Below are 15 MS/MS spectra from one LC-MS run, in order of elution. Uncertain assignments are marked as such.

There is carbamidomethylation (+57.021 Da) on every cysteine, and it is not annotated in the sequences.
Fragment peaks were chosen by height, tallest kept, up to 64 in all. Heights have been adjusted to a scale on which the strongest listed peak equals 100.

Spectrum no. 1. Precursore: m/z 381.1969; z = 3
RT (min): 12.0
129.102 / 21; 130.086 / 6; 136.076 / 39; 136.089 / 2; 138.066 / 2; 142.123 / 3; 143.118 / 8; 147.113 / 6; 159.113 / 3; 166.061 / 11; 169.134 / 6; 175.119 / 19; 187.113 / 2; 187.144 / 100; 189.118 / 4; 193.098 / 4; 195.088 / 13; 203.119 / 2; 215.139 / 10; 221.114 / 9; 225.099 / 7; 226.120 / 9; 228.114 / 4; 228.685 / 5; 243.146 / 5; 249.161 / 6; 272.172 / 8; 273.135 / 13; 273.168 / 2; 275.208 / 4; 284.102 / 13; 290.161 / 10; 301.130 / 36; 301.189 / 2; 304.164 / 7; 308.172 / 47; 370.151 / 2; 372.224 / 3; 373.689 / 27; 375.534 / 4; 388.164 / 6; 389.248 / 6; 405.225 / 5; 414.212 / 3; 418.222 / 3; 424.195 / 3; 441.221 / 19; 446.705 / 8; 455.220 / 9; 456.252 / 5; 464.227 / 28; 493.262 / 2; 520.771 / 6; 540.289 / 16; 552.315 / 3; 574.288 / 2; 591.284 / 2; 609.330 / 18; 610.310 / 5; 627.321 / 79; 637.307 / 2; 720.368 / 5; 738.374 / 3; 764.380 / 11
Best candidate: TLYHSVHER
Reliability: 99%
Could also be: nothing close
Mass error: +1.1 ppm
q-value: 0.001
Interpreted peaks: 136.076 = imm(Y); 175.119 = y1; 187.144 = a2; 215.139 = b2; 221.114 = y3^2; 225.099 = int. HS; 273.135 = int. YH-CO; 301.130 = int. YH; 304.164 = y2; 370.151 = int. YHS-H2O; 373.689 = y6-H2O^2; 388.164 = int. YHS; 414.212 = int. LYH; 424.195 = y3-NH3; 441.221 = y3; 455.220 = y7-H2O^2; 464.227 = y7^2; 520.771 = y8^2; 540.289 = y4; 627.321 = y5; 764.380 = y6

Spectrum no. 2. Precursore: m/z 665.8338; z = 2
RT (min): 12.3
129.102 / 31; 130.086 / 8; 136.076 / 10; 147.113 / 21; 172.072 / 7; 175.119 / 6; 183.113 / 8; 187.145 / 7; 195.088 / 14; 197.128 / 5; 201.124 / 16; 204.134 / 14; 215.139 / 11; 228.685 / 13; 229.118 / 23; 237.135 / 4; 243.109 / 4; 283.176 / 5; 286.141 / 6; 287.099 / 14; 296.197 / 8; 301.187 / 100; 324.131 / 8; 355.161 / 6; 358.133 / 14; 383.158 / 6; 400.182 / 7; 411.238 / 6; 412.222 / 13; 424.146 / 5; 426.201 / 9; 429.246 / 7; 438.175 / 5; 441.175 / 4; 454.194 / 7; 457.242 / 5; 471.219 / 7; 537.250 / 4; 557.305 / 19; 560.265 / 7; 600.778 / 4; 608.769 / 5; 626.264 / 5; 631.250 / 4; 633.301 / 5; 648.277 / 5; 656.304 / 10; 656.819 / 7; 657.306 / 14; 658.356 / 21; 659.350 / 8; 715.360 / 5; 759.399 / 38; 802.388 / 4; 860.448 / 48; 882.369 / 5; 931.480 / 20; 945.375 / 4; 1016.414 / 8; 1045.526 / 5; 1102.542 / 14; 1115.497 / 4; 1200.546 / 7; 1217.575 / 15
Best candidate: IDGNATTTGAQPGK
Reliability: 99%
Could also be: nothing close
Mass error: +0.4 ppm
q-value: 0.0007
Interpreted peaks: 129.102 = y1-H2O; 130.086 = y1-NH3; 147.113 = y1; 172.072 = int. GN; 201.124 = a2; 204.134 = y2; 229.118 = b2; 243.109 = int. GNA; 283.176 = y3-H2O; 286.141 = b3; 287.099 = int. DGN; 301.187 = y3; 358.133 = int. DGNA; 383.158 = b4-NH3; 400.182 = b4; 411.238 = y4-H2O; 412.222 = y4-NH3; 429.246 = y4; 454.194 = b5-NH3; 457.242 = y10-H2O^2; 471.219 = b5; 557.305 = y6; 600.778 = y13-NH3^2; 658.356 = y7; 759.399 = y8; 860.448 = y9; 931.480 = y10; 1045.526 = y11; 1102.542 = y12; 1200.546 = y13-NH3; 1217.575 = y13

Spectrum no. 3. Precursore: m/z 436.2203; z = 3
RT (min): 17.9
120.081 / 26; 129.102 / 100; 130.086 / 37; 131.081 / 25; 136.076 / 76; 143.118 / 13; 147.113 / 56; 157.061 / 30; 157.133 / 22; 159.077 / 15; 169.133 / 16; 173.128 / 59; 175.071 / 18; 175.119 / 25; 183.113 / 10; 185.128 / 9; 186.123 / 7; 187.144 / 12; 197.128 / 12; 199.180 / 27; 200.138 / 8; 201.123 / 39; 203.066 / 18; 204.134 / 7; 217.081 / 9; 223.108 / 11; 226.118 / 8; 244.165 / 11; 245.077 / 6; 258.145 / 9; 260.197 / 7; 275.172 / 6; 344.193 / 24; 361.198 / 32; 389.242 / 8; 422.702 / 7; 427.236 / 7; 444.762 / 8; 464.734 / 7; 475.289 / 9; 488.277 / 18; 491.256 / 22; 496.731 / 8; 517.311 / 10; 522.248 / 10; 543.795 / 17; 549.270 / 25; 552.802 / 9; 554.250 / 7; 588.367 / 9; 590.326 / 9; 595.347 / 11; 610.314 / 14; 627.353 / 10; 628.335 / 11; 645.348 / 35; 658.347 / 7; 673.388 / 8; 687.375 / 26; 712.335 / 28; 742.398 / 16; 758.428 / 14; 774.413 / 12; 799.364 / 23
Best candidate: SDESGDKLTNLK
Reliability: 99%
Could also be: nothing close
Mass error: -1.6 ppm
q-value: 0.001
Interpreted peaks: 129.102 = y1-H2O; 130.086 = y1-NH3; 147.113 = y1; 175.071 = a2; 203.066 = b2; 260.197 = y2; 444.762 = y8^2; 475.289 = y4; 488.277 = y9^2; 543.795 = y10-H2O^2; 552.802 = y10^2; 588.367 = y5; 610.314 = y11^2

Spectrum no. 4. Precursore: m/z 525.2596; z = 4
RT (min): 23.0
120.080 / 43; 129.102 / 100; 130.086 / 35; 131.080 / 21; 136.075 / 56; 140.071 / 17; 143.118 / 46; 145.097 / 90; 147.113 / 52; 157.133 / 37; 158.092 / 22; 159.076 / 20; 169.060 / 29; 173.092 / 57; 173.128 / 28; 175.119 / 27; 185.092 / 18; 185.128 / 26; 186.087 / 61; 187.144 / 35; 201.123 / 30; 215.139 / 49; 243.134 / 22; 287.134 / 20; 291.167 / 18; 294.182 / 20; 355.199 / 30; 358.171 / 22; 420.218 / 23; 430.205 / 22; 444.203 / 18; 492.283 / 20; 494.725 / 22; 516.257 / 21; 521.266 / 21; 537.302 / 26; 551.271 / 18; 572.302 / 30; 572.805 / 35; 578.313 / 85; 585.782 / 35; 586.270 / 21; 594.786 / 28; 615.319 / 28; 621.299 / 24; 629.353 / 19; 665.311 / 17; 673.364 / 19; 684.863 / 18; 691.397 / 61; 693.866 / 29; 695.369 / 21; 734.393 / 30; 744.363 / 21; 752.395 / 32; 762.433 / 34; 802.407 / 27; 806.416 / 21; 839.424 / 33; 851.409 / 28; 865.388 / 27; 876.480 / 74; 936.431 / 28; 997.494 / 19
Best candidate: [-17.0265]-QTGITHEHTLSASGGTDKFK
Reliability: 99%
Could also be: nothing close
Mass error: -1.6 ppm
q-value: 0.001
Interpreted peaks: 120.080 = imm(F); 129.102 = y1-H2O; 130.086 = y1-NH3; 147.113 = y1; 185.092 = a2; 294.182 = y2; 420.218 = y8^2; 444.203 = b8^2; 494.725 = b9^2; 537.302 = y4; 551.271 = b10^2; 585.782 = b11-H2O^2; 586.270 = b11-NH3^2; 594.786 = b11^2; 621.299 = b6; 665.311 = b13-NH3^2; 695.369 = y6; 752.395 = y7; 839.424 = y8; 997.494 = y10

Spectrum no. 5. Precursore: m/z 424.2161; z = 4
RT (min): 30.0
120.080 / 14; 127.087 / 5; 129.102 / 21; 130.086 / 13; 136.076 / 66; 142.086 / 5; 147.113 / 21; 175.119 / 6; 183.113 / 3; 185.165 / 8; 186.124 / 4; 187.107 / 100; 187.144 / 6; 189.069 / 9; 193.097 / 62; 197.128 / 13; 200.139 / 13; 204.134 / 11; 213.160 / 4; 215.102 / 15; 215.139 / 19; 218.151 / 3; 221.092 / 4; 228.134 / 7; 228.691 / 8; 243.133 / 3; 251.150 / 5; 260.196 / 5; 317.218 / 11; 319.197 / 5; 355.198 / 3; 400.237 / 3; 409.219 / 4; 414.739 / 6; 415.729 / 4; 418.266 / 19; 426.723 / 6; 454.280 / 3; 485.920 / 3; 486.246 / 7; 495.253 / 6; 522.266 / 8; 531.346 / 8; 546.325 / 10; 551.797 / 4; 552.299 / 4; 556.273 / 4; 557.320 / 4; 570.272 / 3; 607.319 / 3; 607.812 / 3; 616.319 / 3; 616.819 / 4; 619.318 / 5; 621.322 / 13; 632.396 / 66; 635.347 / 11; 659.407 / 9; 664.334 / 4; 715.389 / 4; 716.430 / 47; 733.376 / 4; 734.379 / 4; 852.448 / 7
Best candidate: GYELELHHFNHIGK
Reliability: 99%
Could also be: nothing close
Mass error: -1.1 ppm
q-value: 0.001
Interpreted peaks: 120.080 = imm(F); 129.102 = y1-H2O; 130.086 = y1-NH3; 136.076 = imm(Y); 147.113 = y1; 186.124 = y2-H2O; 187.107 = y2-NH3; 193.097 = a2; 204.134 = y2; 215.139 = int. EL-CO; 221.092 = b2; 243.133 = int. EL; 251.150 = int. LH; 317.218 = y3; 426.723 = y7^2; 454.280 = y4; 495.253 = y8^2; 551.797 = y9^2; 552.299 = y9^2 iso1; 607.319 = y10-H2O^2; 616.319 = y10^2; 616.819 = y10^2 iso1; 715.389 = y6; 852.448 = y7

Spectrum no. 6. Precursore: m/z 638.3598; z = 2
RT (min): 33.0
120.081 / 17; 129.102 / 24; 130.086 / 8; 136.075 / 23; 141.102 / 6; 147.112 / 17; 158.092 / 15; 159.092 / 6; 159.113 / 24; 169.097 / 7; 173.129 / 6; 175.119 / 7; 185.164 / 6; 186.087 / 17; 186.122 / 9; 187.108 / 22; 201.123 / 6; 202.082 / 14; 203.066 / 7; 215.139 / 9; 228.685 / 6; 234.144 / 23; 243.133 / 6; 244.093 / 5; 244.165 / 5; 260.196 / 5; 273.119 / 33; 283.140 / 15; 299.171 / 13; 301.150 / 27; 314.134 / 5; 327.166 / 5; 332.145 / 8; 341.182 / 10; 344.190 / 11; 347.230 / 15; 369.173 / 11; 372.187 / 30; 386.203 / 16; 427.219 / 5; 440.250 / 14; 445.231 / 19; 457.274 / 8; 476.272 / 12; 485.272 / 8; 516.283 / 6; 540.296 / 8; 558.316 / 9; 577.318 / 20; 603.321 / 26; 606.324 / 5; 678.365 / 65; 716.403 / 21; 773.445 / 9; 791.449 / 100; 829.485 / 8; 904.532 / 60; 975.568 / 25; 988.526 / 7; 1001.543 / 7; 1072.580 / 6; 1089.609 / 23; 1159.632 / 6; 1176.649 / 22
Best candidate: VSNALLTTEISK
Reliability: 99%
Could also be: nothing close
Mass error: -2.5 ppm
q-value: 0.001
Interpreted peaks: 129.102 = y1-H2O; 130.086 = y1-NH3; 147.112 = y1; 158.092 = int. NA-CO; 159.113 = a2; 169.097 = b2-H2O; 173.129 = int. IS-CO; 186.087 = int. NA; 187.108 = b2; 201.123 = int. IS; 202.082 = int. SN; 215.139 = int. LT; 234.144 = y2; 243.133 = int. EI; 273.119 = int. SNA; 283.140 = b3-H2O; 299.171 = int. NAL; 301.150 = b3; 314.134 = int. TTE-H2O; 332.145 = int. TTE; 344.190 = a4; 347.230 = y3; 372.187 = b4; 386.203 = int. SNAL; 445.231 = int. LTTE; 457.274 = a5; 476.272 = y4; 485.272 = b5; 577.318 = y5; 678.365 = y6; 773.445 = y7-H2O; 791.449 = y7; 904.532 = y8; 975.568 = y9; 1072.580 = y10-NH3; 1089.609 = y10; 1176.649 = y11

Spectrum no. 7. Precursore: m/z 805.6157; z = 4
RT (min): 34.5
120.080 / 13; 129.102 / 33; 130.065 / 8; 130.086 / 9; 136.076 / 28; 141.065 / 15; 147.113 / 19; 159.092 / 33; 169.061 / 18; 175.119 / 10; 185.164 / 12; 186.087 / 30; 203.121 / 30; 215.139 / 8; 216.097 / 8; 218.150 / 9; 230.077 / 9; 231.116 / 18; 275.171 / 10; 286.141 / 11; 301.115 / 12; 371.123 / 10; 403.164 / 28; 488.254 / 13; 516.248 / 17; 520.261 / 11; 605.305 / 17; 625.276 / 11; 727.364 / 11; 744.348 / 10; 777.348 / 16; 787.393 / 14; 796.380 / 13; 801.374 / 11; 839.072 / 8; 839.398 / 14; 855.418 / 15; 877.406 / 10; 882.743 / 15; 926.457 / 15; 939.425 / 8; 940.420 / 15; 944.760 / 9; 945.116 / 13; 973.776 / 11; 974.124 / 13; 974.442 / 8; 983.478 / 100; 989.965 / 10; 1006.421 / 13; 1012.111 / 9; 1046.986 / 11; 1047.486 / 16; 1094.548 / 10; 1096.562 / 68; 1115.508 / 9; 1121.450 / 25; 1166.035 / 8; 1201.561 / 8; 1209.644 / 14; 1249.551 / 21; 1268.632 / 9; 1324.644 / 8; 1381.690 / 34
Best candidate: ANDSWMLATHNVSTNTNIKDNDGDGSWGAK
Reliability: 99%
Could also be: nothing close
Mass error: +0.4 ppm
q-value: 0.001
Interpreted peaks: 129.102 = y1-H2O; 130.086 = y1-NH3; 147.113 = y1; 159.092 = imm(W); 169.061 = b2-NH3; 186.087 = b2; 218.150 = y2; 230.077 = int. GDG; 275.171 = y3; 301.115 = b3; 371.123 = b4-NH3; 605.305 = y6; 625.276 = y12^2; 777.348 = y8; 801.374 = y23^3; 839.072 = y24^3; 882.743 = y25^3; 940.420 = y18^2; 944.760 = y26^3; 973.776 = y27^3; 989.965 = y19^2; 1006.421 = y10; 1012.111 = y28^3; 1046.986 = y20^2; 1047.486 = y20^2 iso1; 1115.508 = y21^2; 1121.450 = y11; 1166.035 = y22^2; 1201.561 = y23^2; 1249.551 = y12
Likely also present: MVGDIIGAQSYASTAK/2 at m/z 806.41, with 231.116 = b2; 403.164 = b4; 516.248 = b5; 727.364 = y7; 855.418 = y8; 926.457 = y9; 983.478 = y10; 1096.562 = y11; 1209.644 = y12; 1381.690 = y14

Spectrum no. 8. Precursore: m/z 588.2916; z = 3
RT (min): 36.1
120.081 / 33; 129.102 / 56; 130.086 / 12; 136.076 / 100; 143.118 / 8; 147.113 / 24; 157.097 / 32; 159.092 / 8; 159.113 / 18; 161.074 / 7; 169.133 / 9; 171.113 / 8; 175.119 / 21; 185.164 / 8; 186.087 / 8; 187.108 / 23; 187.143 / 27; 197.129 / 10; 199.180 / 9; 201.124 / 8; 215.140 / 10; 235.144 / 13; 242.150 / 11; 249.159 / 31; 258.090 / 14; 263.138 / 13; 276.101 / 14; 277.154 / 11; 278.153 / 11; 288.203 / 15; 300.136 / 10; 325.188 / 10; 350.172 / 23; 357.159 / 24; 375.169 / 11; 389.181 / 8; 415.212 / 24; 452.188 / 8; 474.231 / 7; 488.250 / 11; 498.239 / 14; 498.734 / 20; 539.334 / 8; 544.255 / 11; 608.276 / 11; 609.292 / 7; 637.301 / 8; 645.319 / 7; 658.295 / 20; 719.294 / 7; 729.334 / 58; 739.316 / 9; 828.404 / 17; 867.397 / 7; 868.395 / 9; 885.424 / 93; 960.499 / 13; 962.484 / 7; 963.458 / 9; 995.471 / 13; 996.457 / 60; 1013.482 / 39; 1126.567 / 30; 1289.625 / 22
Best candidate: VGMSVYIQGVANEHMK
Reliability: 99%
Could also be: nothing close
Mass error: -0.7 ppm
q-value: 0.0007
Interpreted peaks: 129.102 = a2; 130.086 = y1-NH3; 136.076 = imm(Y); 143.118 = int. VA-CO; 147.113 = y1; 157.097 = b2; 159.113 = int. SV-CO; 171.113 = int. VA; 186.087 = int. QG; 187.108 = int. SV; 235.144 = int. VY-CO; 242.150 = int. IQ; 249.159 = int. YI-CO; 258.090 = int. GMS-H2O; 263.138 = int. VY; 276.101 = int. GMS; 277.154 = int. YI; 278.153 = y2; 350.172 = int. SVY; 357.159 = b4-H2O; 375.169 = b4; 415.212 = y3; 452.188 = int. ANEH; 498.239 = y9-H2O^2; 498.734 = y9-NH3^2; 544.255 = y4; 637.301 = b6; 645.319 = y11^2; 658.295 = y5; 729.334 = y6; 828.404 = y7; 868.395 = y8-NH3; 885.424 = y8; 995.471 = y9-H2O; 996.457 = y9-NH3; 1013.482 = y9; 1126.567 = y10; 1289.625 = y11

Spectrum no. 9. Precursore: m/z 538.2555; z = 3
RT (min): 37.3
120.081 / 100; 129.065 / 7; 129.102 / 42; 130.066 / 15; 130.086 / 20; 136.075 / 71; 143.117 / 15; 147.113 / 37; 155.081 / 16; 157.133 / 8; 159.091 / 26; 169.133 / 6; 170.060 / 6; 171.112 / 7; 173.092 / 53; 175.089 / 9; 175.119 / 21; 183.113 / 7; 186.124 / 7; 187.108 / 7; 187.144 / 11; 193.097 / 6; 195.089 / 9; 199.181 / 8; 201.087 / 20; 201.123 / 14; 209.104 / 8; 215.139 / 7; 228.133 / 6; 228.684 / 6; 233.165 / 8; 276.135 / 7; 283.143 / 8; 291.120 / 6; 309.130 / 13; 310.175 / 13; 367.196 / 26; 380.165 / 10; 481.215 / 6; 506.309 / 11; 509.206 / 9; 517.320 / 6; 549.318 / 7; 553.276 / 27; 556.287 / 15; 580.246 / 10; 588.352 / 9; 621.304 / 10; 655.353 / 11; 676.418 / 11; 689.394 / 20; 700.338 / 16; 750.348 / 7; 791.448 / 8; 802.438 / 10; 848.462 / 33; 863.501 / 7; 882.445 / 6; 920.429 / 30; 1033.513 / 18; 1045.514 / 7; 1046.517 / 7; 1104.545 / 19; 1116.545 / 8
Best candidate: AENGHAIGYFWGYK
Reliability: 99%
Could also be: nothing close
Mass error: -1.5 ppm
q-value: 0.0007
Interpreted peaks: 120.081 = imm(F); 129.102 = y1-H2O; 130.086 = y1-NH3; 136.075 = imm(Y); 143.117 = int. IG-CO; 147.113 = y1; 159.091 = imm(W); 171.112 = int. IG; 173.092 = a2; 195.089 = int. GH; 201.087 = b2; 209.104 = int. HA; 309.130 = int. NGH; 310.175 = y2; 367.196 = y3; 380.165 = int. NGHA; 481.215 = a5; 509.206 = b5; 553.276 = y4; 580.246 = b6; 621.304 = y10^2; 700.338 = y5; 750.348 = b8; 920.429 = y7; 1033.513 = y8; 1104.545 = y9

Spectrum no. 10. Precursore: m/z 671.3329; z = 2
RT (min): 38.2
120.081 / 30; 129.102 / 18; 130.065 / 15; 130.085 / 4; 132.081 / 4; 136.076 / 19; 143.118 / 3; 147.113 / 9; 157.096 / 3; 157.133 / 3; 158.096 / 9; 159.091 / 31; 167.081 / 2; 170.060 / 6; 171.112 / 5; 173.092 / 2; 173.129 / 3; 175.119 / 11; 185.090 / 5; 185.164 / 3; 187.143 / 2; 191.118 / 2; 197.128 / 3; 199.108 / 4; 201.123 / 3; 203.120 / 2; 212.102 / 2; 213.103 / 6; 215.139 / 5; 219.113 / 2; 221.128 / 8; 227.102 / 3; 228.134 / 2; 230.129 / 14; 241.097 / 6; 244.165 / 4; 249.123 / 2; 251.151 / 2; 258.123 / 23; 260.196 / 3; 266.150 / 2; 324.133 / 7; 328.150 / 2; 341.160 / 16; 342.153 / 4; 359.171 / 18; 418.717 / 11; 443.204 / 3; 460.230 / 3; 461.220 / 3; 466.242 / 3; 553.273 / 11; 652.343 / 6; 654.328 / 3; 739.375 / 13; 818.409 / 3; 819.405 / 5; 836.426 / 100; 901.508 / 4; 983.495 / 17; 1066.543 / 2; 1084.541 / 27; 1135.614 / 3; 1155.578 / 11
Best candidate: WATFPSVSGAYR
Reliability: 99%
Could also be: nothing close
Mass error: -0.1 ppm
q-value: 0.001
Interpreted peaks: 120.081 = imm(F); 136.076 = imm(Y); 157.096 = int. PS-CO; 159.091 = imm(W); 167.081 = int. PS-H2O; 173.092 = int. AT; 175.119 = y1; 185.090 = int. PS; 221.128 = int. TF-CO; 230.129 = a2; 249.123 = int. TF; 258.123 = b2; 341.160 = b3-H2O; 359.171 = b3; 418.717 = y8^2; 466.242 = y4; 553.273 = y5; 652.343 = y6; 739.375 = y7; 818.409 = y8-H2O; 819.405 = y8-NH3; 836.426 = y8; 983.495 = y9; 1084.541 = y10; 1155.578 = y11

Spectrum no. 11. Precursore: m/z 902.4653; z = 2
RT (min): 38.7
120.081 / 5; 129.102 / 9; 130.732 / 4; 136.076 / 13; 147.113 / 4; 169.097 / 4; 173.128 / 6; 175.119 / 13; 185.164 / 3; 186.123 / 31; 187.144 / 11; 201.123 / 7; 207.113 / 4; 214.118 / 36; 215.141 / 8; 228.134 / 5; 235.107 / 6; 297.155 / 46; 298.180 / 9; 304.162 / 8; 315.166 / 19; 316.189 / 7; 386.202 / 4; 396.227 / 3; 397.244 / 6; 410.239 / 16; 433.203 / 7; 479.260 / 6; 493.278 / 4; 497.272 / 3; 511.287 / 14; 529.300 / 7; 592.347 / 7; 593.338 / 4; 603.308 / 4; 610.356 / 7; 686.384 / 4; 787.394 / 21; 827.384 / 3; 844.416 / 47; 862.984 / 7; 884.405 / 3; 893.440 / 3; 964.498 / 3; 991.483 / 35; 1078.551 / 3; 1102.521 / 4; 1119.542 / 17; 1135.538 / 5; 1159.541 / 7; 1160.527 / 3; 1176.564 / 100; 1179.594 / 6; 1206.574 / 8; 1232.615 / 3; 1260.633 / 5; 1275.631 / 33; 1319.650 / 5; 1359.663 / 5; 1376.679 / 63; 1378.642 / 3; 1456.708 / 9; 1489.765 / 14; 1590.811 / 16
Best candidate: VLNSAIANAENNFGLEK
Reliability: 60%
Could also be: VNLSAIANAENNFGLEK (25%)
These differ by one swap of neighbours.
Interpreted peaks for the first candidate: 120.081 = imm(F); 129.102 = y1-H2O; 147.113 = y1; 185.164 = a2; 396.227 = b4-H2O; 844.416 = y16-NH3^2; 1135.538 = y10; 1206.574 = y11; 1319.650 = y12

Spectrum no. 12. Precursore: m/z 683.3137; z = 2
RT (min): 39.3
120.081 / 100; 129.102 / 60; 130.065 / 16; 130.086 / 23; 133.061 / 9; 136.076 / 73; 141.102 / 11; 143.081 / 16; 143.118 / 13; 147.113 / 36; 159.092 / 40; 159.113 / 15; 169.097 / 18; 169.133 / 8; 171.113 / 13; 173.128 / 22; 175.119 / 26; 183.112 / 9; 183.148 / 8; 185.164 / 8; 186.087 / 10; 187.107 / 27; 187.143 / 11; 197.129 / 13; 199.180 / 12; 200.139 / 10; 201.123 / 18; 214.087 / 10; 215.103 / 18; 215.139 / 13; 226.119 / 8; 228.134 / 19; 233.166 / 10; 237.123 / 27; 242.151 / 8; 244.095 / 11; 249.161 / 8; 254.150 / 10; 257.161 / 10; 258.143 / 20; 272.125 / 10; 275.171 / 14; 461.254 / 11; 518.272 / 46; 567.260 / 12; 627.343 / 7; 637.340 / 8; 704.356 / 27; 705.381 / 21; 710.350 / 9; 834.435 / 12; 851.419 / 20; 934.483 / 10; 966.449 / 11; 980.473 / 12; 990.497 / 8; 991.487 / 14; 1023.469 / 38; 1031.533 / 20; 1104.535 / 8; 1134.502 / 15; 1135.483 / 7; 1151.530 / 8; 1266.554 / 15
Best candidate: VDQGDFWGWQK
Reliability: 99%
Could also be: nothing close
Mass error: -1.5 ppm
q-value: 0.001
Interpreted peaks: 120.081 = imm(F); 129.102 = y1-H2O; 130.086 = y1-NH3; 147.113 = y1; 159.092 = imm(W); 186.087 = int. QG; 187.107 = a2; 215.103 = b2; 244.095 = int. DQ; 257.161 = y2-H2O; 258.143 = y2-NH3; 275.171 = y2; 461.254 = y3; 518.272 = y4; 567.260 = y9-H2O^2; 704.356 = y5; 851.419 = y6; 966.449 = y7; 1023.469 = y8; 1134.502 = y9-NH3; 1151.530 = y9; 1266.554 = y10

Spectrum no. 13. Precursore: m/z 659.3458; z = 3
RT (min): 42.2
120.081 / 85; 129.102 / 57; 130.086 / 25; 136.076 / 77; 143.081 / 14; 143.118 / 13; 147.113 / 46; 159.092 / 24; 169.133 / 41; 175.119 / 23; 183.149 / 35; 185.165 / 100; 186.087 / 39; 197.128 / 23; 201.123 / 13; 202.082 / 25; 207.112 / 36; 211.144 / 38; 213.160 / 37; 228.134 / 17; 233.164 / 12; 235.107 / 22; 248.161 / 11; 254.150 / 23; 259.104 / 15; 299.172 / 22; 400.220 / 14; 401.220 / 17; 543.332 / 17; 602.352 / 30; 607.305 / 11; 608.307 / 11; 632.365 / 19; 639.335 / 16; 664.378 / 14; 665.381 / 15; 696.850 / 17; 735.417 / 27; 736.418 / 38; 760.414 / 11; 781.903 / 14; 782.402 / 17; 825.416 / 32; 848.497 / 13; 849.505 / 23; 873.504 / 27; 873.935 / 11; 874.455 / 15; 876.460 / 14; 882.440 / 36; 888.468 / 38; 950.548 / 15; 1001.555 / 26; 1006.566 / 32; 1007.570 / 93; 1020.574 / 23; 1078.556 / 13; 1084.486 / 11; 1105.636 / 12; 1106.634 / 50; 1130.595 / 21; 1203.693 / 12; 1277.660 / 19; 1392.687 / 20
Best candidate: VLNSGLDFELGWRDNIK
Reliability: 99%
Could also be: nothing close
Mass error: -0.4 ppm
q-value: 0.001
Interpreted peaks: 120.081 = imm(F); 129.102 = y1-H2O; 130.086 = y1-NH3; 147.113 = y1; 159.092 = imm(W); 185.165 = a2; 213.160 = b2; 259.104 = int. NSG; 639.335 = y10^2; 696.850 = y11^2; 781.903 = y13^2; 782.402 = y13^2 iso1; 825.416 = y14^2; 882.440 = y15^2; 888.468 = y7; 1001.555 = y8; 1130.595 = y9; 1277.660 = y10; 1392.687 = y11

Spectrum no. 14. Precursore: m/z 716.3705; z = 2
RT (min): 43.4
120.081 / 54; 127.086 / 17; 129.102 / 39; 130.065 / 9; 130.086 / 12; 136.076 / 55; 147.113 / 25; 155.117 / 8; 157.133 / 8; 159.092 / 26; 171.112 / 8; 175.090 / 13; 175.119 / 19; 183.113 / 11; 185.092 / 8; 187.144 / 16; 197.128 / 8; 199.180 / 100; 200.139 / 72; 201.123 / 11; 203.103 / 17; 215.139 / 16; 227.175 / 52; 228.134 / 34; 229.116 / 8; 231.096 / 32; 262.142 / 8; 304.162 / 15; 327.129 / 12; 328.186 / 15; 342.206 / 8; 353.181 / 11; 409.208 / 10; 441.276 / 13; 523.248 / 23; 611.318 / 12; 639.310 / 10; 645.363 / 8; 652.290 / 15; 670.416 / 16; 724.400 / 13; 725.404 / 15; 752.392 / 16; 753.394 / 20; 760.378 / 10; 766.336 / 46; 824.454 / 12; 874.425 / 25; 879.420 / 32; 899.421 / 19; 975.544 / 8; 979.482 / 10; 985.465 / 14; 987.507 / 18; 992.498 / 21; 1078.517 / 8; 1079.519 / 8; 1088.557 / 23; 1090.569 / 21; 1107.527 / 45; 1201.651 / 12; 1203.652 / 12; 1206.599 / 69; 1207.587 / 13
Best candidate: TELTLNDILDER
Reliability: 90%
Could also be: nothing close
Mass error: +0.8 ppm
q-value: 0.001
Interpreted peaks: 175.119 = y1; 203.103 = a2; 231.096 = b2; 304.162 = y2; 645.363 = y5; 760.378 = y6; 874.425 = y7; 987.507 = y8; 1088.557 = y9; 1201.651 = y10

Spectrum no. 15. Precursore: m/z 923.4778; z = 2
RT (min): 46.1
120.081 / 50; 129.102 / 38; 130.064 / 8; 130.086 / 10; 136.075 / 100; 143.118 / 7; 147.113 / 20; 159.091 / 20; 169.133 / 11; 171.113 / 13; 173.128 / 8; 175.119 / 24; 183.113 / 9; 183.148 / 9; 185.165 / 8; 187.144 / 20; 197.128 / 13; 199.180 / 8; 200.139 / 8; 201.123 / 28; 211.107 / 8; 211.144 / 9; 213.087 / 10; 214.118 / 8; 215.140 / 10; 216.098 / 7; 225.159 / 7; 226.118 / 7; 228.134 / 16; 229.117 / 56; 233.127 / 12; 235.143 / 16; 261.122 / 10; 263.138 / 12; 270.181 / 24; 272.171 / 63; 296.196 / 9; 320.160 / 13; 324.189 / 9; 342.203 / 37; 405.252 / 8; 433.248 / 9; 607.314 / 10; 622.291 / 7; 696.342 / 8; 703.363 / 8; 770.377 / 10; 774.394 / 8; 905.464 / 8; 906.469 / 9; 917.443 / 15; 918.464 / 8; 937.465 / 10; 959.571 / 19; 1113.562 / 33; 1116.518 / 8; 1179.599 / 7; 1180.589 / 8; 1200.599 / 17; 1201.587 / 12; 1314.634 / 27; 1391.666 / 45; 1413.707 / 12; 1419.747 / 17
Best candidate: IGVYVNSPVFYDLTMK
Reliability: 99%
Could also be: nothing close
Mass error: +1.5 ppm
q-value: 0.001
Interpreted peaks: 120.081 = imm(F); 129.102 = y1-H2O; 130.086 = y1-NH3; 136.075 = imm(Y); 143.118 = a2; 147.113 = y1; 171.113 = b2; 261.122 = y2-NH3; 270.181 = b3; 320.160 = int. GVY; 405.252 = a4; 433.248 = b4; 607.314 = y5; 622.291 = int. PVFYD; 770.377 = y6; 917.443 = y7; 1113.562 = y9; 1200.599 = y10; 1314.634 = y11; 1413.707 = y12

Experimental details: The proteins had been digested by trypsin. Run on Q Exactive HF, fragmented with HCD.